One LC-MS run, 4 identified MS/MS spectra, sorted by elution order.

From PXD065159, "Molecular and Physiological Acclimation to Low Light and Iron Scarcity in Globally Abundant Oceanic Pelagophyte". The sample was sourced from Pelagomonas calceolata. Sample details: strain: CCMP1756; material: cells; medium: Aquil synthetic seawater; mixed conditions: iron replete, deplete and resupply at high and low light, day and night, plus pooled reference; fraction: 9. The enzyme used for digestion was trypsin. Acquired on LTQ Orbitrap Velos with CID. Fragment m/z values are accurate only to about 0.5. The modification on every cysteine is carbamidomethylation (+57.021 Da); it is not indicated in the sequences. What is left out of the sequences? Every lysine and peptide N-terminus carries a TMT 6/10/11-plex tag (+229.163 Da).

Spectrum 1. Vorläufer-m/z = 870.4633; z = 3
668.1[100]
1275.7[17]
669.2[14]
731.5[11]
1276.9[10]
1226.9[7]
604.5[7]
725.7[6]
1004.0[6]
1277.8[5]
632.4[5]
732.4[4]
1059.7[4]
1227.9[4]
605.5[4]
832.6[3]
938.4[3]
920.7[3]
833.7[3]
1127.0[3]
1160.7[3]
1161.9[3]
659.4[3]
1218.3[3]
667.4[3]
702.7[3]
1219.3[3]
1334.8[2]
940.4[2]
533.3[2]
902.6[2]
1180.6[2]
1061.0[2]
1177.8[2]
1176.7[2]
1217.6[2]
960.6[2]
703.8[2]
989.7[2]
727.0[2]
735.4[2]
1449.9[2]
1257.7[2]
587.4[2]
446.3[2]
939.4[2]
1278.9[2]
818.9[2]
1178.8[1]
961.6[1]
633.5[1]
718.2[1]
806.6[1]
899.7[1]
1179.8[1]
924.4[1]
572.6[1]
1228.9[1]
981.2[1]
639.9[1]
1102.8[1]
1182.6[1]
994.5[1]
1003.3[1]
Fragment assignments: [(920.7, "y9"), (1334.8, "y11 +GK"), (668.1, "y11++"), (725.7, "y12++ +N(+0.98)"), (533.3, "b3 +ESS"), (632.4, "b4 +V"), (731.5, "b5 +V"), (832.6, "b6 +T"), (1059.7, "b8 +QV"), (1160.7, "b9 +T"), (1275.7, "b10 +N(+0.98)"), (938.4, "b14++"), (1218.3, "b20++"), (633.5, "b4 iso1"), (732.4, "b5 iso1"), (1276.9, "b10 iso1")]
Best hit: ESSVVTQVTN(+0.98)GKNAMPAFGGR [98%]

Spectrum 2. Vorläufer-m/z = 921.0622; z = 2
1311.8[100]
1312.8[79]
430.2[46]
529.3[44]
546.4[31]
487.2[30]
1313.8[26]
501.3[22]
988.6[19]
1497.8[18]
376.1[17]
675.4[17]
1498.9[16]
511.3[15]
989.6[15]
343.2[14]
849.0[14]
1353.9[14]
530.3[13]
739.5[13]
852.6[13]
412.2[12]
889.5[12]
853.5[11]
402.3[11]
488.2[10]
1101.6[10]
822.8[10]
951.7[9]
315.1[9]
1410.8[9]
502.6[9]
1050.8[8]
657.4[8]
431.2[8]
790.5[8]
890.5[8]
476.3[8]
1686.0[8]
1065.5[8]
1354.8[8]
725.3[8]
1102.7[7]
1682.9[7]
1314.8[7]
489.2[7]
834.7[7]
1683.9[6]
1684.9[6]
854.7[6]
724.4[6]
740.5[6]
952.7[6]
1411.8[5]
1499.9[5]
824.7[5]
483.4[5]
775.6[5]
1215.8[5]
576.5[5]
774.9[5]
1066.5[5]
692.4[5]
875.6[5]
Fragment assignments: [(487.2, "y5"), (790.5, "y8 +TSD"), (889.5, "y9 +V"), (988.6, "y10 +V"), (1101.6, "y11 +I"), (1311.8, "y13 +PL"), (1410.8, "y14 +V"), (1497.8, "y15 +S"), (343.2, "b1 +L"), (430.2, "b2 +S"), (529.3, "b3 +V"), (739.5, "b5 +PL"), (852.6, "b6 +I"), (951.7, "b7 +V"), (1050.8, "b8 +V"), (1353.9, "b11 +TSD"), (412.2, "b2-H2O"), (511.3, "b3-H2O"), (834.7, "b6-H2O"), (315.1, "a1"), (402.3, "a2"), (501.3, "a3"), (824.7, "a6"), (431.2, "b2 iso1"), (488.2, "y5 iso1"), (530.3, "b3 iso1"), (740.5, "b5 iso1"), (890.5, "y9 iso1"), (952.7, "b7 iso1"), (989.6, "y10 iso1"), (1102.7, "y11 iso1"), (1312.8, "y13 iso1"), (1354.8, "b11 iso1"), (1411.8, "y14 iso1"), (1498.9, "y15 iso1")]
Best hit: LSVPLIVVTSDAAVAR isolated at M+1 [99%]

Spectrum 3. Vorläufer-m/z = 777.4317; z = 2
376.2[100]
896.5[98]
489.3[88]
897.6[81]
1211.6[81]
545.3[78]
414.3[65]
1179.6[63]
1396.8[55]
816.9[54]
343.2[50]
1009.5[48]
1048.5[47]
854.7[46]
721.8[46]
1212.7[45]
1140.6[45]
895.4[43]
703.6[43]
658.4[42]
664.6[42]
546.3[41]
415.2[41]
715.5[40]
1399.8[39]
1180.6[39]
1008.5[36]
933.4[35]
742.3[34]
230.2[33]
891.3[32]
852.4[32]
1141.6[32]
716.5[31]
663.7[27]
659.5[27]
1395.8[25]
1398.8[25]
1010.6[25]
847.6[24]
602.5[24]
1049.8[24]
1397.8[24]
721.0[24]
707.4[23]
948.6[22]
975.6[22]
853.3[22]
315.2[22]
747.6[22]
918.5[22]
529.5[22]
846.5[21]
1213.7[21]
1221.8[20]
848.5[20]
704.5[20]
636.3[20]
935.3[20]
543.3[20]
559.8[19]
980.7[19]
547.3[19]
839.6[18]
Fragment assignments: [(636.3, "y6"), (707.4, "y7 +A"), (895.4, "y9 +GM"), (1008.5, "y10 +L"), (343.2, "b1 +L"), (414.3, "b2 +A"), (545.3, "b3 +M"), (658.4, "b4 +L"), (715.5, "b5 +G"), (846.5, "b6 +M"), (315.2, "a1 or y3-H2O")]
Best hit: LAMLGMAGFVSAR isolated at M+1 [99%]

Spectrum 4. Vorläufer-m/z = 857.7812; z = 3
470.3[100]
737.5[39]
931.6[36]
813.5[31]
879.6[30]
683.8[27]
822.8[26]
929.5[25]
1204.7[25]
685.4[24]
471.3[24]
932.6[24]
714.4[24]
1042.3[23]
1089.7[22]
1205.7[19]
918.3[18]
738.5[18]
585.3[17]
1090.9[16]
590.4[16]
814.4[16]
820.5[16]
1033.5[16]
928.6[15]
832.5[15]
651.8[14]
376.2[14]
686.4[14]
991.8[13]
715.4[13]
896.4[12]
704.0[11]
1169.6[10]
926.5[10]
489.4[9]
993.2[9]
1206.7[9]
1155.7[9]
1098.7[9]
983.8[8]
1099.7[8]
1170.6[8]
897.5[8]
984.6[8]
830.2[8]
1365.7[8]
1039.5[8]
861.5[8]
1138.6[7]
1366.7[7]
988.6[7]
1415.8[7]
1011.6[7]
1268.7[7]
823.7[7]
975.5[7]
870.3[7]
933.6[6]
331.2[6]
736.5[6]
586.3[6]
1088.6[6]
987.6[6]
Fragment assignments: [(470.3, "y4"), (585.3, "y5 +D"), (714.4, "y6 +E"), (813.5, "y7 +V"), (926.5, "y8 +L"), (1155.7, "y11 +GDG"), (1268.7, "y12 +L"), (1365.7, "y13 +P"), (683.8, "y13++"), (331.2, "b1 +T"), (685.4, "b4 +PAW"), (832.5, "b5 +F"), (931.6, "b6 +V"), (988.6, "b7 +G"), (1089.7, "b8 +T"), (1204.7, "b9 +D"), (736.5, "b12++ +PLG"), (822.8, "b14++ +DG"), (928.6, "b16++ +LV"), (993.2, "b17++ +E"), (471.3, "y4 iso1"), (586.3, "y5 iso1"), (686.4, "b4 iso1"), (715.4, "y6 iso1"), (814.4, "y7 iso1"), (932.6, "b6 iso1"), (1090.9, "b8 iso1"), (1205.7, "b9 iso1"), (1366.7, "y13 iso1")]
Best hit: TPAWFVGTDPLGDGLVEDPPTR isolated at M+2 [99%]